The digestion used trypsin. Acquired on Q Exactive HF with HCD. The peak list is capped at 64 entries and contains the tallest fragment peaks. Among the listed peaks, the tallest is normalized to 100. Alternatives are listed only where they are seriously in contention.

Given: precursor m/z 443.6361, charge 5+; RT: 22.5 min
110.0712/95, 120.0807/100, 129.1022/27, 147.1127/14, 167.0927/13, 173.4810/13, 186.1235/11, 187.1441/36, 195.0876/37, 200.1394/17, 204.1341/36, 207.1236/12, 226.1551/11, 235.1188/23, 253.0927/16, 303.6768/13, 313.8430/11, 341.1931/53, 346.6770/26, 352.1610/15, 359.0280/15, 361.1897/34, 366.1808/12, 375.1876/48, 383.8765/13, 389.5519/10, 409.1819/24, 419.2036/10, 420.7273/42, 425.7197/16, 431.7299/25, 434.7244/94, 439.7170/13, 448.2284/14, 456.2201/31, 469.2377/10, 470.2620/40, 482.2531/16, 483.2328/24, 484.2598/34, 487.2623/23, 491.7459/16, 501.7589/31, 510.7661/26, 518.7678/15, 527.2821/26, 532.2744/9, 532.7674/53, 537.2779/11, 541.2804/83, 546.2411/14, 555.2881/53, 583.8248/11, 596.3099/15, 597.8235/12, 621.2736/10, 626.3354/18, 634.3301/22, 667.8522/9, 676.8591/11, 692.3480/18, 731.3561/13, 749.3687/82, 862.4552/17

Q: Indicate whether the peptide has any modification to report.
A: No, there is none to report.

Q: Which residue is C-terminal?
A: K (lysine).

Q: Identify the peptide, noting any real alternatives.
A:
1. FDRSKPHVNIGTIGHVDHGK (prob. 0.99)

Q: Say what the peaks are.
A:
Imm-F	120.0807
Imm-H	110.0712
b7++	434.7244
b9++	541.2804
y7	749.3687
y3	341.1931
y5	555.2881
b9-NH3++	532.7674
y7++	375.1876
internal GH	195.0876
y2	204.1341
b9+++	361.1897
b8++	484.2598
y4	456.2201
y10-H2O++	501.7589
y1-H2O	129.1022
y6++	346.6770
y10++	510.7661
y8++	431.7299
internal GHVD	409.1819
internal DRSK	487.2623
internal PH	235.1188
b5	634.3301
y6	692.3480
b11++	626.3354
y8	862.4552
internal DH	253.0927
y9++	482.2531
b7-H2O++	425.7197
internal HVD	352.1610
internal PHVN	448.2284
y1	147.1127
y7-H2O	731.3561
internal GH-CO	167.0927
internal PH-CO	207.1236
b10++	597.8235
y7-H2O++	366.1808
internal KP	226.1551
y5-H2O	537.2779
y2-H2O	186.1235
b12++	676.8591
b3	419.2036
b9-H2O++	532.2744
b12-H2O++	667.8522

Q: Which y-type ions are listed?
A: y1, y2, y3, y4, y5, y6, y7, y8, y9 and y10.

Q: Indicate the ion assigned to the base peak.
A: m/z: 120.0807 | Ion: Imm-F | Description: the immonium ion of phenylalanine